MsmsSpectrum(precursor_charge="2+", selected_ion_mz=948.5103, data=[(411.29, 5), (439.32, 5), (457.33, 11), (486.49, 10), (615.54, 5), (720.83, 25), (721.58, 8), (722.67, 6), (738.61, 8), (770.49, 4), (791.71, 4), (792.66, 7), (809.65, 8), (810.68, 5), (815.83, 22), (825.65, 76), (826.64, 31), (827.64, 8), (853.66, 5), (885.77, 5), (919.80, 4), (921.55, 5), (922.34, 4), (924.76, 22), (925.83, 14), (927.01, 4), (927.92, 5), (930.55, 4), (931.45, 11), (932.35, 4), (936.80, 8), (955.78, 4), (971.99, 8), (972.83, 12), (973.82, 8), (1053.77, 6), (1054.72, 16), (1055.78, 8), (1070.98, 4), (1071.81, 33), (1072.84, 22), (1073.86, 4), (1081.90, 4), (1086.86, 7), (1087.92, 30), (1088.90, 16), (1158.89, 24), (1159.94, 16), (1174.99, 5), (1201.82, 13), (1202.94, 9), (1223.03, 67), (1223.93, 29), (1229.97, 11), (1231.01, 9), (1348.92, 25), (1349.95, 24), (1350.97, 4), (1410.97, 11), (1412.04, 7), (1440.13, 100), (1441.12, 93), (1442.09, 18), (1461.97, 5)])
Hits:
  ENNVPLAAYVPELPLEK (99%)
Matched intensity: 66%; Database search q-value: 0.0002; From protein: Uncharacterized protein (SELMODRAFT_447462, D8SZP3); Observed mass: 1895.006 Da; Order not shown by the fragments: E1-V4, P5-L6, P11-L13, P14-K17
Marked peaks: 1440.13: y13; 1441.12: y13 iso1; 825.65: y7; 1071.81: b10; 826.64: y7 iso1; 1087.92: y9; 720.83: y13++ or b7-H2O; 1158.89: y10; 1072.84: b10 iso1; 924.76: y8; 1054.72: b10-NH3; 1088.90: y9 iso1; 1159.94: y10 iso1; 925.83: y8 iso1; 972.83: b9; 1229.97: y11; 1410.97: b13; 457.33: b4; 486.49: y4; 1231.01: y11 iso1; 809.65: b8; 1055.78: b10-NH3 iso1; 973.82: b9 iso1; 738.61: b7; 792.66: b8-NH3; 1412.04: b13 iso1; 1053.77: b10-H2O; 439.32: b4-H2O; 810.68: b8 iso1; 615.54: y11++; 791.71: b8-H2O; 955.78: b9-NH3

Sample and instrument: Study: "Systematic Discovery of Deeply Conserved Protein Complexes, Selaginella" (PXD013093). The sample was taken from Selaginella moellendorffii. Sample conditions: run type: fraction series; material: green tissue; extract: native protein extract, size exclusion chromatography; fraction: SEC fraction 23. Proteins were subjected to digestion with trypsin. Tandem mass spectra were obtained on Orbitrap Fusion Lumos. Fragment tolerance: 0.5 m/z.